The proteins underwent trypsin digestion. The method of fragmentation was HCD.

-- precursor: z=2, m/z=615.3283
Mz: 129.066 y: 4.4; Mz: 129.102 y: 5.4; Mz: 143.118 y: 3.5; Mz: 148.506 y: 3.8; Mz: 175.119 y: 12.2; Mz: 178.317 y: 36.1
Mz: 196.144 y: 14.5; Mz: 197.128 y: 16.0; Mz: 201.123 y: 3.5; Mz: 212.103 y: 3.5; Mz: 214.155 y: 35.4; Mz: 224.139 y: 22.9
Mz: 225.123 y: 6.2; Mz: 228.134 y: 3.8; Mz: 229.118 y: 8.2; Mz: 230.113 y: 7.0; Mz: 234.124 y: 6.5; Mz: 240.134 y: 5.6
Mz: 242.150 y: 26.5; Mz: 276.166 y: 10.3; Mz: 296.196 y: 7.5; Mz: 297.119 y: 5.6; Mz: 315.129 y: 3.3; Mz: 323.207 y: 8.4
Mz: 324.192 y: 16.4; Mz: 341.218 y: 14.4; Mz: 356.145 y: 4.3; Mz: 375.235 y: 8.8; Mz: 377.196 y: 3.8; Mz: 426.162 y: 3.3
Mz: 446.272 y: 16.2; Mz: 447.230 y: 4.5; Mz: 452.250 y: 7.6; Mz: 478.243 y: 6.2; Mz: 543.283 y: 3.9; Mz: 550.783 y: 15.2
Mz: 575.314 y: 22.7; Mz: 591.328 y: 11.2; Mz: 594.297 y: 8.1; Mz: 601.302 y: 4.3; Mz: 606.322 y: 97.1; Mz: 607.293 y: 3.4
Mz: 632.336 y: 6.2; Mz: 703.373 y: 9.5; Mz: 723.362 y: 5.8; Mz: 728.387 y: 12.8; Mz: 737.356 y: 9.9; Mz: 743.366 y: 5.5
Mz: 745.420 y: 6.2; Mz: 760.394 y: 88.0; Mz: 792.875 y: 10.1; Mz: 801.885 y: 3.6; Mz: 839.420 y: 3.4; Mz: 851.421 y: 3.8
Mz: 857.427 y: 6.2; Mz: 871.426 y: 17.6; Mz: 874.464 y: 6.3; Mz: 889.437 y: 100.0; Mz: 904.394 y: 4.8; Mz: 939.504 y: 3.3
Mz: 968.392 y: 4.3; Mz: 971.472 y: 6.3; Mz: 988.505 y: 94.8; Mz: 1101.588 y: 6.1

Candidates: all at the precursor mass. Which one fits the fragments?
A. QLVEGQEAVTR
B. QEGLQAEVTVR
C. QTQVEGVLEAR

A fits best. b and y ions matched in the spectrum: 12 for A, 4 for B and 3 for C.

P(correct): 0.99
Assigned peaks: 175.119: y1, 276.166: y2, 375.235: y3, 446.272: y4, 575.314: y5, 703.373: y6, 760.394: y7, 889.437: y8, 988.505: y9, 1101.588: y10, 242.150: b2, 341.218: b3, 743.366: y7-NH3, 871.426: y8-H2O, 971.472: y9-NH3, 224.139: b2-H2O, 225.123: b2-NH3, 323.207: b3-H2O, 324.192: b3-NH3, 452.250: b4-H2O, 214.155: a2, 606.322: prec-H2O++, 201.123: int VT, 229.118: int VE, 297.119: int EGQ-H2O, 315.129: int EGQ
Another precursor seems to contribute: GSLNEHLTAMR [z=2] - 377.196: y3, 478.243: y4, 591.328: y5, 728.387: y6, 857.427: y7